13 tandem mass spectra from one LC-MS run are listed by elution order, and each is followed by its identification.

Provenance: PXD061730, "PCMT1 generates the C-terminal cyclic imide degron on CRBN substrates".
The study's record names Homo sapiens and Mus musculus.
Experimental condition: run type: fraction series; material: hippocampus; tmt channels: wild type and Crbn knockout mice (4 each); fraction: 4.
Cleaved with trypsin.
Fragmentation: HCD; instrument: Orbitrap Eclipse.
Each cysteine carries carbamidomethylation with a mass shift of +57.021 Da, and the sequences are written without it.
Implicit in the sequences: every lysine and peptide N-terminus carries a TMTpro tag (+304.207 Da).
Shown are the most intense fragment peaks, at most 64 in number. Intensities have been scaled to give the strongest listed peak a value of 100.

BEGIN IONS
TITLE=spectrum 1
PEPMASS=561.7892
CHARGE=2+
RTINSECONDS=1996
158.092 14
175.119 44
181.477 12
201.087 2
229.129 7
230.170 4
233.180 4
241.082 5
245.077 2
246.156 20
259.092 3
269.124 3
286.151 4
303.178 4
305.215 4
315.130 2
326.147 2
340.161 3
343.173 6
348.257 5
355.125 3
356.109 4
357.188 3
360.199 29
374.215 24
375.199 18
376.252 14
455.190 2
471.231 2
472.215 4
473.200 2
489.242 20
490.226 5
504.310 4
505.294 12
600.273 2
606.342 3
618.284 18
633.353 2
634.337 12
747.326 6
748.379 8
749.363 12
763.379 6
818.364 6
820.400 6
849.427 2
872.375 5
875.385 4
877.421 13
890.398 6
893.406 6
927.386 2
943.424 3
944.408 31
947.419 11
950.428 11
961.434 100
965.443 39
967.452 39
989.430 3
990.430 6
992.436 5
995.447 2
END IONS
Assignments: y1-17 at 158.092; y1 at 175.119; y2-17 at 229.129; y2 at 246.156; y3-17 at 286.151; y3 at 303.178; intact tag at 305.215; int EGGA at 315.130; y4-17 at 343.173; a1 at 348.257; y4 at 360.199; b1 at 376.252; y5-18 at 471.231; y5-17 at 472.215; y5 at 489.242; b2 at 505.294; y6-18 at 600.273; a3 at 606.342; y6 at 618.284; b3 at 634.337; y7 at 747.326; b4 at 763.379; b5 at 820.400; a6 at 849.427; b6 at 877.421
Possible sequences:
1. AEEEGGAR (almost certain)
Precursor mass error: +0.1 ppm
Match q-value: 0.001
Neutral mass: 1121.564 Da

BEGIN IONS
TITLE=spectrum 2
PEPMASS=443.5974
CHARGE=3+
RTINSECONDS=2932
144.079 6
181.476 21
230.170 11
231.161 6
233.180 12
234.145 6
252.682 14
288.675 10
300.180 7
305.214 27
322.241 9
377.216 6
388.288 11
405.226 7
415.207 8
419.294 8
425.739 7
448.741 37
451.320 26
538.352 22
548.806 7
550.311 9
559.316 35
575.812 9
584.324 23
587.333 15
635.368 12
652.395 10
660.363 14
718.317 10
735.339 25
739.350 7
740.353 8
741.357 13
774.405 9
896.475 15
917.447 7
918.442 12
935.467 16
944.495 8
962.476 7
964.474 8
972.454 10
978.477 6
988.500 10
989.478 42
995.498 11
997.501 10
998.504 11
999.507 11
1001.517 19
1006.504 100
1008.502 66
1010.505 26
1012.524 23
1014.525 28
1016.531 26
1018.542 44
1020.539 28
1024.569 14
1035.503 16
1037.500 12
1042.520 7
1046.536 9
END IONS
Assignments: b1^2 at 231.161; intact tag at 305.214; y6-18^2 at 425.739; y1 at 451.320; y2 at 538.352; y3-18 at 635.368; b5-17 at 774.405
Possible sequences:
1. RGSADSK (highly likely)
Precursor mass error: -0.1 ppm
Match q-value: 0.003
Neutral mass: 1327.770 Da

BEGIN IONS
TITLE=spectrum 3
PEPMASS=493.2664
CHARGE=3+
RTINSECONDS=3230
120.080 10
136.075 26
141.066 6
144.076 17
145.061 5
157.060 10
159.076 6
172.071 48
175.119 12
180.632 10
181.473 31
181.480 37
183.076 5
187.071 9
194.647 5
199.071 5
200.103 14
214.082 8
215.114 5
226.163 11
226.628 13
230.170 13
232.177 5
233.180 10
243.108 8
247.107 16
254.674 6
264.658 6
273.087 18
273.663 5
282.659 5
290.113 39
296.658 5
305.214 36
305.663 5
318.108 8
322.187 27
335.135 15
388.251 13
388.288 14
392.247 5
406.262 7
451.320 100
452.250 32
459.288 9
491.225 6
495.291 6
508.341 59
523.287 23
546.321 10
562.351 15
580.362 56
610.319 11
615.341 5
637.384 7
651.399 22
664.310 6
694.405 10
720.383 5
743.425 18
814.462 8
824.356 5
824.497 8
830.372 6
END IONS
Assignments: y1^2 at 226.163; y2^2 at 254.674; intact tag at 305.214; y1 at 451.320; b1 at 452.250; b2-64 at 459.288; a2 at 495.291; y2 at 508.341; b2 at 523.287; b3-64 at 546.321; b3 at 610.319; y3 at 637.384; y4 at 694.405; b5-64 at 720.383
Possible sequences:
1. M[+15.9949]ASSSGEGK (almost certain)
Precursor mass error: +2.3 ppm
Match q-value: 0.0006
Neutral mass: 1476.777 Da

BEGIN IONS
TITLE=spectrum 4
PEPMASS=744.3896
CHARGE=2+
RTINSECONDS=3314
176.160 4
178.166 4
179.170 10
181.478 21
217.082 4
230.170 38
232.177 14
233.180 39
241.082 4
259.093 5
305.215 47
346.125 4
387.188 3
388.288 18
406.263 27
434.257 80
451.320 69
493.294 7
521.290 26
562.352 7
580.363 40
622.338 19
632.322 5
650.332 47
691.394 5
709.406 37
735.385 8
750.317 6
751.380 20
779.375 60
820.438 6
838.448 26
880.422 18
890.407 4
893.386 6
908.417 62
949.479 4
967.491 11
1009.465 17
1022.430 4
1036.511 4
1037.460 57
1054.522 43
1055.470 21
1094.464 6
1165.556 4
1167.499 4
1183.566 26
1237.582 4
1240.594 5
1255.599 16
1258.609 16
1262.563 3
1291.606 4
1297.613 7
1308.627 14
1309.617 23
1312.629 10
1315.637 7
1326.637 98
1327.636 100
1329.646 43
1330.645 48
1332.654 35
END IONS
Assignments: int SE at 217.082; int EE-18 at 241.082; int EE at 259.093; intact tag at 305.215; int SEE at 346.125; a1 at 406.263; b1 at 434.257; y1 at 451.320; a2 at 493.294; b2 at 521.290; y2-18 at 562.352; y2 at 580.363; a3 at 622.338; b3-18 at 632.322; b3 at 650.332; y3-18 at 691.394; y3 at 709.406; p-18^2 at 735.385; a4 at 751.380; b4 at 779.375; y4-18 at 820.438; y4 at 838.448; a5 at 880.422; b5-18 at 890.407; b5 at 908.417; y5-18 at 949.479; y5 at 967.491; a6 at 1009.465; y6-18 at 1036.511; b6 at 1037.460; y6 at 1054.522
Possible sequences:
1. ESEEEEK (almost certain)
Precursor mass error: -0.1 ppm
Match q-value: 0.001
Neutral mass: 1486.765 Da

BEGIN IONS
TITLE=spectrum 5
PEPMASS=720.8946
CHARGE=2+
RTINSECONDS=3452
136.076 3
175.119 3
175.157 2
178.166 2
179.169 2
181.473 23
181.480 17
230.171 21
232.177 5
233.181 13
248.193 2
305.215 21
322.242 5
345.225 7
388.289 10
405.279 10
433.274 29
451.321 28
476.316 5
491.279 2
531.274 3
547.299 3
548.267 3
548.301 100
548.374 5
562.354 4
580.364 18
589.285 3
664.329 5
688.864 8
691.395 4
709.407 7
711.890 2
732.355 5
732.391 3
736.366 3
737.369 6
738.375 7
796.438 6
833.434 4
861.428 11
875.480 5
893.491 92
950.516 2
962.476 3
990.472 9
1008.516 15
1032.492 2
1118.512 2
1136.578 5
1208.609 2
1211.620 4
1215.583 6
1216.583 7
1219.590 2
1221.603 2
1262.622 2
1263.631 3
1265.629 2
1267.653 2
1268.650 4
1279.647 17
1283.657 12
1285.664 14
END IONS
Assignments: intact tag at 305.215; a1 at 405.279; b1 at 433.274; y1 at 451.321; b2-17 at 531.274; b2 at 548.301; y2-18 at 562.354; y2 at 580.364; y3-18 at 691.395; y3 at 709.407; p-18^2 at 711.890; b4 at 732.391; y4 at 796.438; a5 at 833.434; b5 at 861.428; y5-18 at 875.480; y5 at 893.491; a6 at 962.476; b6 at 990.472; y6 at 1008.516
Possible sequences:
1. QDPSEEK (almost certain)
Precursor mass error: -0.5 ppm
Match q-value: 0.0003
Neutral mass: 1439.775 Da

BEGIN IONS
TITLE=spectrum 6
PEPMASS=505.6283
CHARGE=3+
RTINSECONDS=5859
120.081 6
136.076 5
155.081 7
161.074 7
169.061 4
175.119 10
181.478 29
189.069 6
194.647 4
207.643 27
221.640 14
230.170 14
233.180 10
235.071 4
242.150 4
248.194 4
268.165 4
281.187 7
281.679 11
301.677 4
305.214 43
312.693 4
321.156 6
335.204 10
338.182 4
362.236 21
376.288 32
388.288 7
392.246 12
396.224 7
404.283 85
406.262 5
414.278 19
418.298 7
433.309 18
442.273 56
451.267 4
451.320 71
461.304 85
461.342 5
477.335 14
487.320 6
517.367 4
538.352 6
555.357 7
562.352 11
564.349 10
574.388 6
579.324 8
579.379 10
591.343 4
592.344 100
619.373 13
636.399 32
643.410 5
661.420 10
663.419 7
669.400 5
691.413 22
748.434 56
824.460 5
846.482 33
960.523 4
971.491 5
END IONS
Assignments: imm Y at 136.076; y1 at 175.119; b1^2 at 221.640; int PGL at 268.165; intact tag at 305.214; y2-17 at 321.156; b3^2 at 335.204; y2 at 338.182; int PGLQ at 396.224; a1 at 414.278; b1 at 442.273; y3 at 451.267; b2 at 555.357; y4 at 579.324; b3 at 669.400; y7 at 846.482; y8 at 960.523
Possible sequences:
1. HLNPGLQLYR (almost certain)
Precursor mass error: -3.9 ppm
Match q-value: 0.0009
Neutral mass: 1513.863 Da

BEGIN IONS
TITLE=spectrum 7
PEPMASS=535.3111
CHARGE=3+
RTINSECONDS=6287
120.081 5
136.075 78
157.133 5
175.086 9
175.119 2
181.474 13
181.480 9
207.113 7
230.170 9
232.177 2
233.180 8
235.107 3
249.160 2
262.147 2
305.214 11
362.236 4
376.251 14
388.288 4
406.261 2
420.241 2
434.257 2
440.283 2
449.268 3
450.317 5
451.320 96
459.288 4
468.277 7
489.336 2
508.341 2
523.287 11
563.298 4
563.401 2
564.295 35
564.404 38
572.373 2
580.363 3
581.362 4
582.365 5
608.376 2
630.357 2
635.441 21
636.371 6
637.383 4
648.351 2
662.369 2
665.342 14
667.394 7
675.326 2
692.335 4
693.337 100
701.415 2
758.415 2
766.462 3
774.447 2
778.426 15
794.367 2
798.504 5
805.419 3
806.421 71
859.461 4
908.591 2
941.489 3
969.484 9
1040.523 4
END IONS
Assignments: imm Y at 136.075; int YA-28 at 207.113; int YA at 235.107; intact tag at 305.214; b1 at 362.236; b2 at 449.268; y1 at 451.320; b3 at 564.295; y2 at 564.404; y3 at 635.441; a4 at 665.342; b4-18 at 675.326; b4 at 693.337; a5 at 778.426; y4 at 798.504; b5 at 806.421; a6 at 941.489; b6 at 969.484; b7 at 1040.523
Possible sequences:
1. GSDELYAIK (almost certain)
Precursor mass error: +0.0 ppm
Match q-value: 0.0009
Neutral mass: 1602.911 Da

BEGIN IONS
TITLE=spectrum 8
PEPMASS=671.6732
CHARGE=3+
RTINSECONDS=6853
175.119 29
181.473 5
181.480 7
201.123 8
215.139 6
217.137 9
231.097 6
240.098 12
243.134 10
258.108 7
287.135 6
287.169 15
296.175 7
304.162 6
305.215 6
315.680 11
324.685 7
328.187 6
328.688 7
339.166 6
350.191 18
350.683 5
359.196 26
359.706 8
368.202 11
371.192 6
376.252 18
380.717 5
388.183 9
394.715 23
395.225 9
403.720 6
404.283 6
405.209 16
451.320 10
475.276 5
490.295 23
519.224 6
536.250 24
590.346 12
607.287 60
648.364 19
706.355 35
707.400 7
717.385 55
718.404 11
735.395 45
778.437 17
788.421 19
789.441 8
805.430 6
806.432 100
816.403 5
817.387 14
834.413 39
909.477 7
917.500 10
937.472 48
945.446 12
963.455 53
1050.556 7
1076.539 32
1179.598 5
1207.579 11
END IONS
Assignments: y1 at 175.119; int LE-28 at 215.139; int TE at 231.097; int EQ-18 at 240.098; int LE at 243.134; int EQ at 258.108; y2-17 at 287.135; y2 at 304.162; intact tag at 305.215; int LEQ at 371.192; b1 at 376.252; y3-17 at 388.183; y3 at 405.209; b2 at 490.295; y4-17 at 519.224; y4 at 536.250; y5 at 607.287; b4 at 648.364; y6 at 706.355; a5 at 707.400; b5-18 at 717.385; b5 at 735.395; a6 at 778.437; b6-18 at 788.421; b6 at 806.432; y7-18 at 816.403; y7-17 at 817.387; y7 at 834.413; a7 at 909.477; b7 at 937.472; y8-18 at 945.446; y8 at 963.455; b8 at 1050.556; y9 at 1076.539; b9 at 1179.598; y10 at 1207.579
Possible sequences:
1. ANTGSAMLEQVAMTER (almost certain)
Precursor mass error: -0.7 ppm
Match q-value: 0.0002
Neutral mass: 2011.998 Da

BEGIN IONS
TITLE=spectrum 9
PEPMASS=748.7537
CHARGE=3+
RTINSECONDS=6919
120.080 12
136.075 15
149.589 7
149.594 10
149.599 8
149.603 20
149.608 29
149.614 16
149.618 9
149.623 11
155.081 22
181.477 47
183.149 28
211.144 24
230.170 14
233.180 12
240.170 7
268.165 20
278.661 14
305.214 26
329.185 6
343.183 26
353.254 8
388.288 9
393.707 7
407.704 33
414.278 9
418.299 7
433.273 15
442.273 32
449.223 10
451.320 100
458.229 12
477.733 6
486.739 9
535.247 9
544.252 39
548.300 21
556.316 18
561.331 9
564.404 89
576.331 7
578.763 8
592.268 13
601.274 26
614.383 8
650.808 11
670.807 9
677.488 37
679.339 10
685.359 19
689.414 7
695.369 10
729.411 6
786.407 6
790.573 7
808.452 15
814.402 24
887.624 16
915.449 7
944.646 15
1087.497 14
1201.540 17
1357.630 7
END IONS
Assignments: int GP at 155.081; int PL-28 at 183.149; int PL at 211.144; int GPL at 268.165; b2^2 at 278.661; intact tag at 305.214; b3^2 at 343.183; b4^2 at 407.704; a1 at 414.278; b1 at 442.273; b5-18^2 at 449.223; y1 at 451.320; b5^2 at 458.229; b6-18^2 at 477.733; b6^2 at 486.739; b7-18^2 at 535.247; b7^2 at 544.252; b2 at 556.316; y2 at 564.404; b8-18^2 at 592.268; b8^2 at 601.274; b9^2 at 650.808; b10-17^2 at 670.807; y3 at 677.488; b3 at 685.359; a4 at 786.407; y4 at 790.573; b4 at 814.402; y5 at 887.624; b5 at 915.449; y6 at 944.646; b7 at 1087.497; b8 at 1201.540; b10 at 1357.630
Possible sequences:
1. HNEETGDNVGPLIIK (almost certain)
Precursor mass error: -0.6 ppm
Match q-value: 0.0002
Neutral mass: 2243.239 Da

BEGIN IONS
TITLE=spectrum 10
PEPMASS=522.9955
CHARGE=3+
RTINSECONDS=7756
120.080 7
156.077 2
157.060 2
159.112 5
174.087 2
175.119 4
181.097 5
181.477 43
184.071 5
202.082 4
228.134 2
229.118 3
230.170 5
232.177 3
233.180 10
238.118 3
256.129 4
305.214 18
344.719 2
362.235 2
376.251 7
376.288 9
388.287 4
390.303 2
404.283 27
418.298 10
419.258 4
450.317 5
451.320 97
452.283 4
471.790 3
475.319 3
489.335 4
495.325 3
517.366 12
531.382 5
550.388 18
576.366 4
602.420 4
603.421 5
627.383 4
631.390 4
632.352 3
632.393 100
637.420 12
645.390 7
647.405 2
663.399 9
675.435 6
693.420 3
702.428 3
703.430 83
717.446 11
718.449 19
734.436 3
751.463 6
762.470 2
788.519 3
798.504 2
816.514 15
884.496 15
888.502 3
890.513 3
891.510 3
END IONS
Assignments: int NS-28 at 174.087; int NS-18 at 184.071; int NS at 202.082; int LN at 228.134; int LD at 229.118; intact tag at 305.214; a1 at 376.288; b1 at 404.283; y1 at 451.320; b2 at 517.366; y2 at 550.388; b3 at 632.393; y3 at 637.420; a4 at 675.435; b4 at 703.430; y4-17 at 734.436; y4 at 751.463; a5 at 788.519; b5-18 at 798.504; b5 at 816.514
Possible sequences:
1. VLDALNSVK (almost certain)
Precursor mass error: +0.6 ppm
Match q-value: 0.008
Neutral mass: 1565.965 Da

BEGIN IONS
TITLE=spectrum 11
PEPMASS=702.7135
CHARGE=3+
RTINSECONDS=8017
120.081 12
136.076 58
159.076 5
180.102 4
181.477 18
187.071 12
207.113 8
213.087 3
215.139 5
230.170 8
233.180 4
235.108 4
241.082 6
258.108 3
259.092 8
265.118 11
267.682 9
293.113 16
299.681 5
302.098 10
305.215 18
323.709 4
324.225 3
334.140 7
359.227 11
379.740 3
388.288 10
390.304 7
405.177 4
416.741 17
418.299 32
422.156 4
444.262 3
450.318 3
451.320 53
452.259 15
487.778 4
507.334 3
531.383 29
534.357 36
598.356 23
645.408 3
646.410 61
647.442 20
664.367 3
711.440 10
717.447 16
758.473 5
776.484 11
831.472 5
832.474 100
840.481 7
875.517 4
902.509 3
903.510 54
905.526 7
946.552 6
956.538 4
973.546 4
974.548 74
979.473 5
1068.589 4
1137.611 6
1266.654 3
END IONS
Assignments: imm Y at 136.076; int DA-28 at 159.076; int DA at 187.071; int AY-28 at 207.113; int AY at 235.108; int EE-18 at 241.082; int ADA at 258.108; int EE at 259.092; int YE-28 at 265.118; y2-64^2 at 267.682; int YE at 293.113; y2^2 at 299.681; int DAD at 302.098; intact tag at 305.215; a1 at 390.304; b1 at 418.299; int YEE at 422.156; y1 at 451.320; b2 at 531.383; y2-64 at 534.357; y2 at 598.356; b3 at 646.410; y3-64 at 647.442; y3 at 711.440; b4 at 717.447; y4-64 at 776.484; b5 at 832.474; y4 at 840.481; a6 at 875.517; b6 at 903.510; y5-64 at 905.526; a7 at 946.552; b7-18 at 956.538; b7 at 974.548; y6-64 at 1068.589; b8 at 1137.611; b9 at 1266.654
Possible sequences:
1. LLDADAAYEELM[+15.9949]K (almost certain)
Precursor mass error: -1.2 ppm
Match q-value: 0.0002
Neutral mass: 2105.119 Da

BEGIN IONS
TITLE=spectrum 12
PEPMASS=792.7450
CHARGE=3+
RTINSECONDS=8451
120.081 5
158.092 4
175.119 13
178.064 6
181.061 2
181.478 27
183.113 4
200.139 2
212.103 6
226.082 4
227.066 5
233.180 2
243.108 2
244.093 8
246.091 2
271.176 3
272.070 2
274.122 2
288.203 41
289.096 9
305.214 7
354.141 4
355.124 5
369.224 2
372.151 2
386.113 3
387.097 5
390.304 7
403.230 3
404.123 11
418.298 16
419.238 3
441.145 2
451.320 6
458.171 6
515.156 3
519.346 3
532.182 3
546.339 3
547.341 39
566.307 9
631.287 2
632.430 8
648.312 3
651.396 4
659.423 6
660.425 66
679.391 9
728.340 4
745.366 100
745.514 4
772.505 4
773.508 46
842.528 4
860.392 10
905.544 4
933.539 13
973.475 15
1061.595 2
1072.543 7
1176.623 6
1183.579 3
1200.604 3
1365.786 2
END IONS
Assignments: y1-17 at 158.092; y1 at 175.119; int PN at 212.103; int QD at 244.093; int NM at 246.091; y2-17 at 271.176; int LC at 274.122; y2 at 288.203; int CQ at 289.096; intact tag at 305.214; int QDQ at 372.151; a1 at 390.304; y3 at 403.230; int CQD at 404.123; b1 at 418.298; int DPNM at 458.171; a2 at 519.346; int CQDQ at 532.182; b2 at 547.341; y5-17 at 631.287; a3 at 632.430; y5 at 648.312; b3 at 660.425; y6-17 at 728.340; y6 at 745.366; a4 at 745.514; b4 at 773.508; y7 at 860.392; a5 at 905.544; b5 at 933.539; y8 at 973.475; b6 at 1061.595; y9 at 1072.543; b7 at 1176.623; y10-17 at 1183.579; y10 at 1200.604
Possible sequences:
1. IELLCQDQVLDPNMDLR (almost certain)
Precursor mass error: -0.8 ppm
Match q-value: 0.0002
Neutral mass: 2375.213 Da

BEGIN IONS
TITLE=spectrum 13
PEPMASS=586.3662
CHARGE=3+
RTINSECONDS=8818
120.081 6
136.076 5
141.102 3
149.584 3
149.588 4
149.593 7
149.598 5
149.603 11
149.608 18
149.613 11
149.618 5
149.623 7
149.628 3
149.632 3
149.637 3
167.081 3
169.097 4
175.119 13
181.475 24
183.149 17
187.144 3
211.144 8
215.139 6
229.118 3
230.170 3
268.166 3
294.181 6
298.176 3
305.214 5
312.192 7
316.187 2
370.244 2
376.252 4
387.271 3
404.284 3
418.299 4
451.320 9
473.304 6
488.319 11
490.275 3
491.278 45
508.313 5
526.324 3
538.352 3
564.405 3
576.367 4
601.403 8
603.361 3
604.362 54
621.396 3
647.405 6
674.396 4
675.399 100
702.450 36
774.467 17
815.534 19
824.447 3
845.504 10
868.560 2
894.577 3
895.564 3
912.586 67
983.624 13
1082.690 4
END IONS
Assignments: int AP-28 at 141.102; int AP at 169.097; y1 at 175.119; int PL-28 at 183.149; int LT-28 at 187.144; int PL at 211.144; int LT at 215.139; int DI at 229.118; int VAP at 268.166; int PLT-18 at 294.181; int TIT-18 at 298.176; intact tag at 305.214; int PLT at 312.192; int TIT at 316.187; y3-17 at 370.244; b1 at 376.252; y3 at 387.271; y4 at 488.319; b2 at 491.278; int PLTIT at 526.324; a3 at 576.367; y5 at 601.403; b3 at 604.362; a4 at 647.405; b4 at 675.399; y6 at 702.450; b5 at 774.467; y7 at 815.534; b6 at 845.504; y8-18 at 894.577; y8-17 at 895.564; y8 at 912.586; y9 at 983.624; y10 at 1082.690
Possible sequences:
1. ADIAVAPLTITLVR (almost certain)
Precursor mass error: -0.9 ppm
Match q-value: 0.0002
Neutral mass: 1756.077 Da